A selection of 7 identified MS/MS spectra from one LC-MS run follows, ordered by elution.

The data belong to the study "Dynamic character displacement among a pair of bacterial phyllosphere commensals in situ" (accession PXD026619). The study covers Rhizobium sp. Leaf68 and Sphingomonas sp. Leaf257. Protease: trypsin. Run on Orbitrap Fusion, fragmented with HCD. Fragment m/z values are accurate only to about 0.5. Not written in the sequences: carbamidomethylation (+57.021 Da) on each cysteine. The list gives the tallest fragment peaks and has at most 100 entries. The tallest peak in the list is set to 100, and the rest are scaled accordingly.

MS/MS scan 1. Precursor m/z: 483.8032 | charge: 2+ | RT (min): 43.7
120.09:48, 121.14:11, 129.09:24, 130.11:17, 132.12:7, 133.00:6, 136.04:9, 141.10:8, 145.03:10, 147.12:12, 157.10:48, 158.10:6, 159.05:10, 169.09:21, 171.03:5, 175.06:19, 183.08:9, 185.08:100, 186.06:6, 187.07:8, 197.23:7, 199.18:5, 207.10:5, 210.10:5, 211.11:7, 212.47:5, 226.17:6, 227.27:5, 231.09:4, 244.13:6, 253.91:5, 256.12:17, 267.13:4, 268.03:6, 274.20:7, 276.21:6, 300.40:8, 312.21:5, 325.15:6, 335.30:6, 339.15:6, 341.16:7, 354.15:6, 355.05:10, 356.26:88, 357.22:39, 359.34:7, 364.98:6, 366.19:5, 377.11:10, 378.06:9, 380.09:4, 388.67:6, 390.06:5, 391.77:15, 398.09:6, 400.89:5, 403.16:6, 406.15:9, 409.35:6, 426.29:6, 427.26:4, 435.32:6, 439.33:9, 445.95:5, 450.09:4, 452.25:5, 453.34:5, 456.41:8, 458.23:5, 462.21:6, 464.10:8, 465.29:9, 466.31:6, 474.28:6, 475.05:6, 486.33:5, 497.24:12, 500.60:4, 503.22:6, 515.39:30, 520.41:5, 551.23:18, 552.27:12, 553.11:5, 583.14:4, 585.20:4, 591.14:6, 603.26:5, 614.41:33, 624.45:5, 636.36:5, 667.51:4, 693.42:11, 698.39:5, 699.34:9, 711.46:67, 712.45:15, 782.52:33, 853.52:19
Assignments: y1 +K 147.12, y4 +TPI 458.23, y5 +G 515.39, y6 +V 614.41, y7 +P 711.46, y7^2 356.26, y8 +A 782.52, y8^2 391.77, y9 +A 853.52, b2 +IA 185.08, b3 +A 256.12, b5 +PV 452.25, y1-H2O 129.09, y7-H2O 693.42, b4-H2O 335.30, a2 157.10, y7 M+1 712.45
Peptide: IAAPVGTPIK
ID confidence: firm
Other possibilities: none
Precursor error: +0.9 ppm
Intensity explained: 44%

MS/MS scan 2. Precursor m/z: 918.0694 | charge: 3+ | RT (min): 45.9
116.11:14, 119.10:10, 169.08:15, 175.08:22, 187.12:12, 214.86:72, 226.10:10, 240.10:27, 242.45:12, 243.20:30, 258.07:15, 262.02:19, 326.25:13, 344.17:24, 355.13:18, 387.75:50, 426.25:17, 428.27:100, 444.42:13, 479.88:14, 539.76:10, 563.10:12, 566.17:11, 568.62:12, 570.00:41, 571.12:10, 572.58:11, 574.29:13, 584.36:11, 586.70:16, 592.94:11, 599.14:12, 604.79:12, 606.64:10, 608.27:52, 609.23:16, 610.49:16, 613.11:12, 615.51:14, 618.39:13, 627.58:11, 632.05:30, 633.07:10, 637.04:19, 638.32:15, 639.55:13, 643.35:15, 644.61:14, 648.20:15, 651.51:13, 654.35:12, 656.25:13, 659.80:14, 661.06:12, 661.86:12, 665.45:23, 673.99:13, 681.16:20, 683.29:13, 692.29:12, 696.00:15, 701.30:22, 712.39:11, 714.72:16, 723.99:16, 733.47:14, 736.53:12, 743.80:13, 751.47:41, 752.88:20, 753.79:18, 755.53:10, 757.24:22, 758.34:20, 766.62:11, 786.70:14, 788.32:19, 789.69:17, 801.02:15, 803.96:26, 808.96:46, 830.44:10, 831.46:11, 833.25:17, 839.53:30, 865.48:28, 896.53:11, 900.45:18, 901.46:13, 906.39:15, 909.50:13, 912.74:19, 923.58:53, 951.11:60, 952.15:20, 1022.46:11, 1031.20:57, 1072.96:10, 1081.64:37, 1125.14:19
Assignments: y1 +R 175.08, y3 +PR 428.27, y3^2 214.86, y6^2 +CAD 387.75, y10^2 608.27, y13^2 +TAN 751.47, y14^2 +D 808.96, y15^2 +I 865.48, y17^2 +GN 951.11, y18^2 +C 1031.20, y19^2 +T 1081.64, y20^2 +S 1125.14, b2 +LE 243.20, b3 +T 344.17, b6 +CST 692.29, b13^2 712.39
Peptide: LETCSTCGNIDTANPCAICADPRR
ID confidence: firm
Other possibilities: none
Precursor error: +1.1 ppm
Intensity explained: 34%

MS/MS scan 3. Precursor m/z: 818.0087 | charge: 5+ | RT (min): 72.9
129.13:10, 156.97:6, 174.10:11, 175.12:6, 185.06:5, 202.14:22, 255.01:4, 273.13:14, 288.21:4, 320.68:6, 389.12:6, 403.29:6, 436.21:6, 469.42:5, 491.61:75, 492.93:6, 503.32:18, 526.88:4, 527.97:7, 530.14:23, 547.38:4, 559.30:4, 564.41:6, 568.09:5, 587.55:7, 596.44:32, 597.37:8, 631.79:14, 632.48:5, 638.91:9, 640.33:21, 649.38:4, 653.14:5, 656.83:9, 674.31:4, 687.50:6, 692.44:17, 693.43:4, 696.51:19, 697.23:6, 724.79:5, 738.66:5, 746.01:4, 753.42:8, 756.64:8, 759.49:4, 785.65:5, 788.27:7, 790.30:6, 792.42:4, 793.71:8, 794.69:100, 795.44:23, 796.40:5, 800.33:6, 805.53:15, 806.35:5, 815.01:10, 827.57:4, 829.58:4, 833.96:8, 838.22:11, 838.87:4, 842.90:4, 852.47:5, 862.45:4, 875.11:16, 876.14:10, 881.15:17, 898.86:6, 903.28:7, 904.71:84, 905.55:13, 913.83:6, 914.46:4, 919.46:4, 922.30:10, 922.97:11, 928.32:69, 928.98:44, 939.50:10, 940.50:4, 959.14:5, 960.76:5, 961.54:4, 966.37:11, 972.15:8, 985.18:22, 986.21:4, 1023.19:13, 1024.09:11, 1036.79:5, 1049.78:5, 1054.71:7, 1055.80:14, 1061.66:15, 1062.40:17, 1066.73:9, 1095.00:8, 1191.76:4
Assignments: y5 503.32, y6 +H 640.33, y7 +L 753.42, y8 +W 939.50, y9 +D 1054.71, y11^2 +AH 631.79, y12^2 +E 696.51, y14^2 +PV 794.69, y18^2 1023.19, y19^2 +S 1066.73, y22^3 +DQH 838.22, y23^3 +Q 881.15, y25^3 +AA 928.32, y27^3 +GL 985.18, y29^3 +DD 1061.66, b2 +NS 202.14, b3 +A 273.13, b4 +Y 436.21, b5 +K 564.41, b6 +Q 692.44, b7 +I 805.53, b2-NH3 185.06, a2 174.10, b11^2 or y10^2 596.44, y24^3 or b8 904.71, b6 M+1 693.43, b7 M+1 806.35, y8 M+1 940.50
Peptide: NSAYKQIVDDGLAAQDQHSKLTDPVEAHDWLHGSLAR
ID confidence: firm
Other possibilities: none
Precursor error: +2.0 ppm
Intensity explained: 49%

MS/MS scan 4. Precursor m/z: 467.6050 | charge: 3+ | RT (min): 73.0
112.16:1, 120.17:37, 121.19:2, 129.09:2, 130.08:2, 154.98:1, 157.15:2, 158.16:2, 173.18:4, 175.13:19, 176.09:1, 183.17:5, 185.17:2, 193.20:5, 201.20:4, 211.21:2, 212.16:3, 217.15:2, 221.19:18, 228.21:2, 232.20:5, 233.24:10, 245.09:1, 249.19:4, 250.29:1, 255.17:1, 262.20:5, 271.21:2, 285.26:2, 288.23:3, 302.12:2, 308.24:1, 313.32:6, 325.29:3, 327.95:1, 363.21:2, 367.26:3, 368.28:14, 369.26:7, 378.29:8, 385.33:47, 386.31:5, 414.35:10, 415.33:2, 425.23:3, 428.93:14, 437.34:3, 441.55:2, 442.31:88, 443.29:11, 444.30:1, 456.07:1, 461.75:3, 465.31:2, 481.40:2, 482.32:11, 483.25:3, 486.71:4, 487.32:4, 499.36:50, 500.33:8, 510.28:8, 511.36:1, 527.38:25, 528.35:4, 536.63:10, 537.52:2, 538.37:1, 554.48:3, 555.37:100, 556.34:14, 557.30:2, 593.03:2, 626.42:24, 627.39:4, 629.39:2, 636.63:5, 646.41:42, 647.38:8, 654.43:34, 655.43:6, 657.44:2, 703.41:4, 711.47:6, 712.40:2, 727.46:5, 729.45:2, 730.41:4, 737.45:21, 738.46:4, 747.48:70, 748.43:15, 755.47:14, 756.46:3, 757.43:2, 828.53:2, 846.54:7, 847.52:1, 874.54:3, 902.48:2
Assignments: y1 +R 175.13, y2 +L 288.23, y3 +P 385.33, y3^2 193.20, y4 +N 499.36, y5 +F 646.41, y6 +T 747.48, y7 +V 846.54, b3 +RGV 313.32, b4 +E 442.31, b5 +I 555.37, b6 +V 654.43, b7 +T 755.47, b7^2 378.29, b8 +F 902.48, y2-NH3 271.21, y3-H2O 367.26, y3-NH3 368.28, y4-NH3 482.32, b4-NH3 425.23, b7-H2O 737.45, a3 285.26, a5 527.38, immonium F 120.17, y3 M+1 386.31, b4 M+1 443.29, y4-NH3 M+1 483.25, y4 M+1 500.33, b5 M+1 556.34, y5 M+1 647.38, b6 M+1 655.43, y6 M+1 748.43, b7 M+1 756.46, y7 M+1 847.52
Peptide: RGVEIVTFNPLR
ID confidence: firm
Other possibilities: none
Precursor error: -0.3 ppm
Intensity explained: 73%

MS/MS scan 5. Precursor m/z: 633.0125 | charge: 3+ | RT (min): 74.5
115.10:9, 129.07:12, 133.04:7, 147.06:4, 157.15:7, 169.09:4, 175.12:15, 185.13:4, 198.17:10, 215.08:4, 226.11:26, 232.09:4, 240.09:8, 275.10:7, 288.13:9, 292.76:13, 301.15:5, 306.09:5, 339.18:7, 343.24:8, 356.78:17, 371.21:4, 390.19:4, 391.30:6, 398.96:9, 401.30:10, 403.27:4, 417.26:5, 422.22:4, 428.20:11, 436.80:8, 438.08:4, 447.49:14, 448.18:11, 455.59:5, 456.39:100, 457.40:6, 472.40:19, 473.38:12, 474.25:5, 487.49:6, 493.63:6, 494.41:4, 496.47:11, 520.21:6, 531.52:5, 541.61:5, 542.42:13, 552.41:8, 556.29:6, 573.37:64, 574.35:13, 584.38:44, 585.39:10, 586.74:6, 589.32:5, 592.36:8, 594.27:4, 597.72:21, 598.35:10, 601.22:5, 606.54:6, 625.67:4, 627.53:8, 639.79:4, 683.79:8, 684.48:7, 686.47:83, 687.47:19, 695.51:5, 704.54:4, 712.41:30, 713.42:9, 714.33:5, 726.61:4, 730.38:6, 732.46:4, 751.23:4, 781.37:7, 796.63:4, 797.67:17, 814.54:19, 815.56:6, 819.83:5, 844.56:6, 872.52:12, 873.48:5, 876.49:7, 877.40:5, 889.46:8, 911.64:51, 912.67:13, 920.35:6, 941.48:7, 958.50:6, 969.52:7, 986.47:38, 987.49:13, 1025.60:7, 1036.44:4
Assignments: y1 +R 175.12, y2 +I 288.13, y3 +L 401.30, y4 +A 472.40, y5 +T 573.37, y6 +L 686.47, y7 +Q 814.54, y8 +P 911.64, y9 +N 1025.60, b2 +RW 343.24, b4 +LQ 584.38, b4^2 292.76, b5 +Q 712.41, b5^2 356.78, b6 +C 872.52, b7 +N 986.47, b8^2 +P 542.42, y1-H2O 157.15, y7-H2O^2 398.96, y8-H2O^2 447.49, a1 129.07, y8^2 or b3 456.39, y5 M+1 574.35, b4 M+1 585.39, y6 M+1 687.47, y7 M+1 815.56, b6 M+1 873.48, y8 M+1 912.67, b7 M+1 987.49
Peptide: RWLQQCNPQLTALIR
ID confidence: firm
Other possibilities: none
Precursor error: +0.2 ppm
Intensity explained: 59%

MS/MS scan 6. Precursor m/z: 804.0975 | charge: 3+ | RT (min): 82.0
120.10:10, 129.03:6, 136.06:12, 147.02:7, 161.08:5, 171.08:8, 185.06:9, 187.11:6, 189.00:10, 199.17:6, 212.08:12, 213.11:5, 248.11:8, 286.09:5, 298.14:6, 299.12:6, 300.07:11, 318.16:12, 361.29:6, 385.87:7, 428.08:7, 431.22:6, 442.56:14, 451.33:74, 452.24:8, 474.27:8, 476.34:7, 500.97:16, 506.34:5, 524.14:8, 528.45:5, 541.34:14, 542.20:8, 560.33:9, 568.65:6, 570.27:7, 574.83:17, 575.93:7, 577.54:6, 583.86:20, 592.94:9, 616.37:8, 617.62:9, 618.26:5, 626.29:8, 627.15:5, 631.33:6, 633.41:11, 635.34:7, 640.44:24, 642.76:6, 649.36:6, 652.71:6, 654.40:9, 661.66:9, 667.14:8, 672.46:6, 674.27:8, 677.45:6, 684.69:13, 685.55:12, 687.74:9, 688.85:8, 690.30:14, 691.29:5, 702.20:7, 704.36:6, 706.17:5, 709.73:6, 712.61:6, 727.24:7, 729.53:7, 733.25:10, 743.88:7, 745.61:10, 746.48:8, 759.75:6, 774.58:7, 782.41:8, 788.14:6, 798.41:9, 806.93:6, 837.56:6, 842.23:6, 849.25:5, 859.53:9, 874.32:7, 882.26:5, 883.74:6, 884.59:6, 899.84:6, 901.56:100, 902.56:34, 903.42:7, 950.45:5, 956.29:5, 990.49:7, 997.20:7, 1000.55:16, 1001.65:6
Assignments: y1 +K 147.02, y2 +T 248.11, y3 +I 361.29, y4 +L 474.27, y6 +SE 690.30, y8 +PN 901.56, y8^2 451.33, y9 +V 1000.55, y9^2 500.97, b2 +ST 189.00, b3 +E 318.16, b4 +I 431.22, b5 +E 560.33, b8 +LAD 859.53, b11^2 +HST 592.94, b2-H2O 171.08, b3-H2O 300.07, b11-H2O^2 583.86, b12-H2O^2 640.44, a2 161.08, parent-H2O^3 798.41, y6 M+1 691.29, y8 M+1 902.56, y9 M+1 1001.65
Peptide: STEIELADHSTLIVPNSELITK
ID confidence: firm
Other possibilities: none
Precursor error: +2.8 ppm
Intensity explained: 43%

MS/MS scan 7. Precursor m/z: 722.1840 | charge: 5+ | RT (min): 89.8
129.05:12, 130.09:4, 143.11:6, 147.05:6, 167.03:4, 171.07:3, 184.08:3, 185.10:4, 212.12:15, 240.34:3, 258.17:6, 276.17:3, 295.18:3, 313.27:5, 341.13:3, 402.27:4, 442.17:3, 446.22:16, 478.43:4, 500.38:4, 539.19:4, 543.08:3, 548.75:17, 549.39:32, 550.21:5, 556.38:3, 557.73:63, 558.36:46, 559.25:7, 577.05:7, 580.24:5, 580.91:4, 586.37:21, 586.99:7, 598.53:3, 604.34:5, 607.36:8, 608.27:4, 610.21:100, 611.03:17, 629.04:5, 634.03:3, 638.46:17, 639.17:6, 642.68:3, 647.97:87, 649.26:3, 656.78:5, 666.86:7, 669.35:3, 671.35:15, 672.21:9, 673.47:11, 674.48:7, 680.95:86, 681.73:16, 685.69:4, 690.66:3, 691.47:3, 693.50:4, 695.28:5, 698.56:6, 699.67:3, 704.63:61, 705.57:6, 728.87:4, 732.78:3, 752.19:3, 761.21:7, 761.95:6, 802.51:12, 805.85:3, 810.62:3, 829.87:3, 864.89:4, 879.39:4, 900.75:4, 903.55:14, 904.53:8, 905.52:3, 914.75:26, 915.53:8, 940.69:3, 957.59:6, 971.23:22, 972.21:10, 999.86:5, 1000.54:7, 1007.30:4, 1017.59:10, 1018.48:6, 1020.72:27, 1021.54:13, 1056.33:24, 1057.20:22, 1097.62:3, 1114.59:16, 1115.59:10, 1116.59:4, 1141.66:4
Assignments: y1 +K 147.05, y2 +E 276.17, y4 +GL 446.22, y6 +NI 673.47, y7 +E 802.51, y8 +T 903.55, y9 +N 1017.59, y10 +P 1114.59, y10^2 557.73, b2 +AA 143.11, b4 +MK 402.27, b6 +GP 556.38, b7 +D 671.35, b17^3 586.37, b18^2 +A 914.75, b18^3 610.21, b19^2 +I 971.23, b19^3 647.97, b20^2 +V 1020.72, b20^3 680.95, b21^2 +A 1056.33, b21^3 704.63, y2-H2O 258.17, y9-NH3 1000.54, y10-NH3 1097.62, y8 M+1 904.53, y9 M+1 1018.48, y10 M+1 1115.59
Peptide: AAMKGPDGKVETAEFSHAIVAIGIVPNTENIGLEK
ID confidence: firm
Other possibilities: none
Precursor error: +2.0 ppm
Intensity explained: 58%